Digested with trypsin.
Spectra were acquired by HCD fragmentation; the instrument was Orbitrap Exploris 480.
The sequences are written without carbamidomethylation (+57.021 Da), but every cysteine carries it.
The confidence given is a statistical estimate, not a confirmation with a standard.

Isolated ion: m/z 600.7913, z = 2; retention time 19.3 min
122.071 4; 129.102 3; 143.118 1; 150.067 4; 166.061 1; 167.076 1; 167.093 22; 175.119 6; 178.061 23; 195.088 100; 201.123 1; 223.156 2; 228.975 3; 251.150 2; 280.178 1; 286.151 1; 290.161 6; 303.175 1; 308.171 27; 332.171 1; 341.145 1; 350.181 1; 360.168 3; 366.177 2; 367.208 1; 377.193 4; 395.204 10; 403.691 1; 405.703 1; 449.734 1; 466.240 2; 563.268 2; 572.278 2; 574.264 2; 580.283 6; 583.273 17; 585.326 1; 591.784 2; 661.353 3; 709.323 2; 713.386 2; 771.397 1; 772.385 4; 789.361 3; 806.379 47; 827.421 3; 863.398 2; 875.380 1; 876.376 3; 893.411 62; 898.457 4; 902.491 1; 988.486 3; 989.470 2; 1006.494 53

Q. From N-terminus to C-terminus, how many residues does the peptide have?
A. Its length is 10 residues.

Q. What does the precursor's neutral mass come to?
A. A neutral mass of 1199.568 Da follows from (m/z − 1.00728) × 2.

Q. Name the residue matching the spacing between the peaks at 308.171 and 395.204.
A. The distance between the peaks is 87.033, which fits the residue mass of serine (S), 87.032.

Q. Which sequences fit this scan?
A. GHLSPENYQR (99%)

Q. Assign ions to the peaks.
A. 195.088 b2, 893.411 y7, 1006.494 y8, 806.379 y6, 308.171 b3, 167.093 a2, 395.204 b4, 580.283 y4, 290.161 b3-H2O, 175.119 y1, 377.193 b4-H2O, 876.376 y7-NH3, 988.486 y8-H2O, 251.150 int. HL, 591.784 parent-H2O++, 572.278 y9++, 223.156 int. HL-CO, 989.470 y8-NH3, 709.323 y5, 466.240 y3, 403.691 y6++, 303.175 y2, 286.151 y2-NH3, 341.145 int. PEN, 280.178 a3, 201.123 int. LS, 367.208 a4

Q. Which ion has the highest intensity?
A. Identity of m/z 195.088: b2 - the first 2 residues (GH), charge 1+.

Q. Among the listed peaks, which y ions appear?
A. y1, y2, y3, y4, y5, y6, y7, y8 and y9.